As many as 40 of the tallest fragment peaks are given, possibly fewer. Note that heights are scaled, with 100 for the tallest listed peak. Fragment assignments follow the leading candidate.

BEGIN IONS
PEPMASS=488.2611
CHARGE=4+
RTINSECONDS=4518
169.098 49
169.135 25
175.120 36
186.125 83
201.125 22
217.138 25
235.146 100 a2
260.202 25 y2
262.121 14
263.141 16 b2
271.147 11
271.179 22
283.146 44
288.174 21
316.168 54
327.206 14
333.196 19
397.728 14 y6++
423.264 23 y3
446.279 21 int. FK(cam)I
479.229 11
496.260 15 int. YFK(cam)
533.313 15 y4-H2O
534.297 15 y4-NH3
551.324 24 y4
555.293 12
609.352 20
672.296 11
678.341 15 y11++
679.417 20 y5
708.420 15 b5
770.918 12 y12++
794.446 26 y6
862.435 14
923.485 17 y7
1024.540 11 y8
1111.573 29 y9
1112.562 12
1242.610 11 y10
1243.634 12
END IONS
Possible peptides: {"VYFK(cam)IMSTEDKQYLK": 0.85, "none of these": 0.15}
Modifications: carbamidomethylation on K4
Error: +9.5 ppm
Share of listed intensity explained: 44%
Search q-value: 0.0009
Neutral mass: 1949.015 Da
Order taken from the database: V1-Y2, L14-K15

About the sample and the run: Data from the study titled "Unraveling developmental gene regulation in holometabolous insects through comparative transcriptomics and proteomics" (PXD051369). Sample origin: Bombyx mori. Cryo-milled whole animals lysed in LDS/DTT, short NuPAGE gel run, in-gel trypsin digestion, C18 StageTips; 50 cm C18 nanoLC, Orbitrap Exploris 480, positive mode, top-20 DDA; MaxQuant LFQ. Recorded for this sample: material: whole animal; time: egg, freshly laid (white); stage: egg. Cleaved with trypsin. The measurements used Orbitrap Exploris 480 as the mass spectrometer and HCD for fragmentation.